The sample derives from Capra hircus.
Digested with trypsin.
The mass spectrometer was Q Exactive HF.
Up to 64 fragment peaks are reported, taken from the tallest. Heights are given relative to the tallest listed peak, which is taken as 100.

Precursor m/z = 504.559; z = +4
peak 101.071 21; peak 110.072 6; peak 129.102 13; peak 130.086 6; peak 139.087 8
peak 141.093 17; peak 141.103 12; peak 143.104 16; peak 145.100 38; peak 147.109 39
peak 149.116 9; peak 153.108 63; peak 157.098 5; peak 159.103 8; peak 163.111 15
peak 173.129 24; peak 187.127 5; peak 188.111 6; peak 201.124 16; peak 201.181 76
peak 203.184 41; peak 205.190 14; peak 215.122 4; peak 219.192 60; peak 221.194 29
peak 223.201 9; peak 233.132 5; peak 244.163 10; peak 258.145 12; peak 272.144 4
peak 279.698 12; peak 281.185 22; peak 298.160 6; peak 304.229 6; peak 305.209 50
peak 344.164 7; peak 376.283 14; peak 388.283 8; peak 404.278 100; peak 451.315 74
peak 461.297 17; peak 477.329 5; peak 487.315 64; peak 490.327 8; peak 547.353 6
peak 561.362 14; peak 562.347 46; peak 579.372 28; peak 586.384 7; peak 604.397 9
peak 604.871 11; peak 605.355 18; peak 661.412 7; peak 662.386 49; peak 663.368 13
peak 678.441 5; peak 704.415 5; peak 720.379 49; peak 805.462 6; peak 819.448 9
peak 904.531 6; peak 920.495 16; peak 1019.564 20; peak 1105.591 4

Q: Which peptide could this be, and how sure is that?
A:
#1 [iTRAQ8plex]-VTVGK[iTRAQ8plex]DDIQK[iTRAQ8plex] (almost certain)

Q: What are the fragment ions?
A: immonium Q 101.071 | internal TVG 258.145 | whole tag 305.209 | a1 376.283 | b1 404.278 | y1 451.315 | a2 477.329 | b2-18 487.315 | b5^2+ 547.353 | y2-18 561.362 | y2-17 562.347 | y2 579.372 | b3-18 586.384 | b3 604.397 | b6^2+ 604.871 | internal GK[iTRAQ8plex]D 605.355 | b4 661.412 | b7^2+ 662.386 | internal VGK[iTRAQ8plex]D 704.415 | internal GK[iTRAQ8plex]DD 720.379

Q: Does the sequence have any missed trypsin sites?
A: 1, located after K5.